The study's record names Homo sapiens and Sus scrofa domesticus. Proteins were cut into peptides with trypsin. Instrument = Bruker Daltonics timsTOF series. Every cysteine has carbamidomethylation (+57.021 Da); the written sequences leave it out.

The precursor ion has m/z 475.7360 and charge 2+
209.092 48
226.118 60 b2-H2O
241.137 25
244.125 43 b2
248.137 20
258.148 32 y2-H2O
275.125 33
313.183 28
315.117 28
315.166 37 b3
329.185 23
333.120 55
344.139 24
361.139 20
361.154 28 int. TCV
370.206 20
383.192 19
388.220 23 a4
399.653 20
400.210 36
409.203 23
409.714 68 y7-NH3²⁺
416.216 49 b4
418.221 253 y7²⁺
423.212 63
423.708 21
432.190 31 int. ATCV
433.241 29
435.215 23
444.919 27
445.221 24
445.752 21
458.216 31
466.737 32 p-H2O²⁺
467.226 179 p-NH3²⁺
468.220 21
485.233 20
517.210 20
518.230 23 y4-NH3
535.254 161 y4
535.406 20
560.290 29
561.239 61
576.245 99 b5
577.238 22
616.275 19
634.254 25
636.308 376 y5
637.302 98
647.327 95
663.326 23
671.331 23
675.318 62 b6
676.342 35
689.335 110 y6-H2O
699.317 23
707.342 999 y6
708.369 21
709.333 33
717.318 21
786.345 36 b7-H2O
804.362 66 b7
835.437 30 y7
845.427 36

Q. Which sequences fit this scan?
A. DKATCVEK, probability 99%

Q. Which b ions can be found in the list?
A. b2, b3, b4, b5, b6 and b7.